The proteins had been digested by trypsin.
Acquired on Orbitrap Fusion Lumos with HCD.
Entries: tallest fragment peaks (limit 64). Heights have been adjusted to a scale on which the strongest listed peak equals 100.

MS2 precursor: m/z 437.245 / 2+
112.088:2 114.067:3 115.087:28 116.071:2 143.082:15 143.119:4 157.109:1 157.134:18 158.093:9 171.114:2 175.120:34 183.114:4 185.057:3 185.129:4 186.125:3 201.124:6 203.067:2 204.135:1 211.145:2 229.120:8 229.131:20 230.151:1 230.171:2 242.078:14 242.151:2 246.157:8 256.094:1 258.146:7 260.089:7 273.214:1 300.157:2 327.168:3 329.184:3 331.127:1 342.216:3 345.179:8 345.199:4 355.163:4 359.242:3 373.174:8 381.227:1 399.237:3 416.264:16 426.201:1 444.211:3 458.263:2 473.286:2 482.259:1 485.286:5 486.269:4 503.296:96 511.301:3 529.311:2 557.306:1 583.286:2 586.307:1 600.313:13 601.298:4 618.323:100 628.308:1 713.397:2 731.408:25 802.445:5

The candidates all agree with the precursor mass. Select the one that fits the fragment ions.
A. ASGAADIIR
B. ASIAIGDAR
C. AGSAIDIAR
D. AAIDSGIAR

D, i.e. AAIDSGIAR.

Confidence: firm, 99%
Marked peaks: 112.088 (R-NH3 immonium); 115.087 (a2); 143.082 (b2); 143.119 (int. GI-CO); 157.109 (y1-H2O); 157.134 (int. AI-CO); 158.093 (y1-NH3); 171.114 (int. GI); 175.120 (y1); 185.057 (int. DS-H2O); 185.129 (int. AI); 201.124 (int. ID-CO); 203.067 (int. DS); 229.120 (int. ID); 229.131 (y2-NH3); 242.078 (int. DSG-H2O); 242.151 (int. GIA); 246.157 (y2); 258.146 (int. SGI); 260.089 (int. DSG); 300.157 (int. AID); 329.184 (int. SGIA); 342.216 (y3-NH3); 359.242 (y3); 373.174 (int. IDSG); 399.237 (y4-NH3); 416.264 (y4); 485.286 (y5-H2O); 486.269 (y5-NH3); 503.296 (y5); 600.313 (y6-H2O); 601.298 (y6-NH3); 618.323 (y6); 713.397 (y7-H2O); 731.408 (y7); 802.445 (y8)